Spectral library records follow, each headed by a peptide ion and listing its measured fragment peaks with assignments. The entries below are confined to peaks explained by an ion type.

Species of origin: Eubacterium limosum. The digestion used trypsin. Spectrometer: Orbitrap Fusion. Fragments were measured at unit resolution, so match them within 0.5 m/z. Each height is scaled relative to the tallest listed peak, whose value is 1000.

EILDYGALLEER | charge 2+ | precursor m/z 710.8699
304.26 <168> y2
433.28 <639> y3
453.29 <236> b4-H2O
471.23 <87> b4
475.99 <67> y8(2+)
546.28 <548> y4
547.37 <99> y4 iso1
590.01 <300> y10(2+)
616.33 <198> b5-H2O
634.42 <238> b5
659.47 <526> y5
660.50 <143> y5 iso1
673.34 <222> b6-H2O
674.32 <119> b6-H2O iso1
691.38 <92> b6
730.52 <193> y6
744.37 <277> b7-H2O
745.28 <73> b7-H2O iso1
762.44 <106> b7
787.48 <1000> y7
788.50 <377> y7 iso1
857.53 <258> b8-H2O
858.59 <94> b8-H2O iso1
875.59 <204> b8
876.55 <100> b8 iso1
950.53 <442> y8
951.49 <203> y8 iso1
970.54 <171> b9-H2O
971.58 <77> b9-H2O iso1
988.65 <323> b9
989.63 <116> b9 iso1
1065.60 <357> y9
1066.56 <148> y9 iso1
1117.80 <87> b10
1118.71 <65> b10 iso1
1178.61 <297> y10
1179.70 <186> y10 iso1
Confidence: firm, 99%

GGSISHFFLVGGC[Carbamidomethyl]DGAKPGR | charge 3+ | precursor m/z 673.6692
293.30 <383> y6(2+)
329.22 <674> y3
459.65 <443> y9(2+)
487.77 <299> y10(2+)
539.17 <155> b6
594.03 <249> y12(2+)
658.23 <505> a7 or y13-H2O(2+)
686.30 <139> b7
700.31 <164> y7
741.05 <1000> y14(2+)
809.35 <879> y15(2+)
853.10 <621> y16(2+)
917.57 <117> y9
946.51 <406> b9
947.37 <151> b9 iso1
974.37 <134> y10
1045.55 <248> b10
1046.54 <210> b10 iso1
Confidence: firm, 99%

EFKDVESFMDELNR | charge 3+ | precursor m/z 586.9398
266.07 <79> y4(2+)
289.21 <222> y2
402.27 <221> y3
462.74 <163> y7(2+)
491.81 <149> b8(2+)
506.51 <266> y8(2+)
531.30 <215> y4
548.19 <318> b9-H2O(2+)
557.43 <604> b9(2+)
646.28 <1000> y5
647.33 <272> y5 iso1
670.45 <74> b11-H2O(2+)
679.44 <135> b11(2+)
726.85 <165> b12-H2O(2+)
730.35 <170> b6-H2O
736.08 <237> b12(2+)
748.43 <151> b6
777.34 <231> y6
778.17 <122> y6 iso1
817.34 <130> b7-H2O
835.34 <104> b7
982.47 <129> b8
Confidence: firm, 99%

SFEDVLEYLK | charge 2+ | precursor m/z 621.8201
207.05 <167> a2
235.12 <215> b2
364.24 <146> b3
423.25 <298> y3
479.16 <161> b4
578.28 <502> b5 or y9(2+)
612.76 <497> precursor-H2O(2+)
665.34 <400> y5
764.44 <164> y6
820.20 <172> b7
879.44 <271> y7
983.45 <83> b8
1008.44 <1000> y8
1009.51 <715> y8 iso1
1096.50 <204> b9
Confidence: firm, 99%

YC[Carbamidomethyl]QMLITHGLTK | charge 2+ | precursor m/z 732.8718
324.06 <342> b2
418.27 <230> y4
555.35 <286> y5
571.40 <173> y10(2+)
651.52 <843> y11(2+)
656.28 <1000> y6
657.30 <212> y6 iso1
696.37 <356> b5
769.48 <813> y7
770.47 <264> y7 iso1
882.49 <708> y8
883.41 <207> y8 iso1
1013.48 <768> y9
1047.45 <239> b8
1141.65 <827> y10
1142.68 <165> y10 iso1
1217.58 <219> b10
1318.69 <185> b11
1319.66 <151> b11 iso1
Confidence: firm, 99%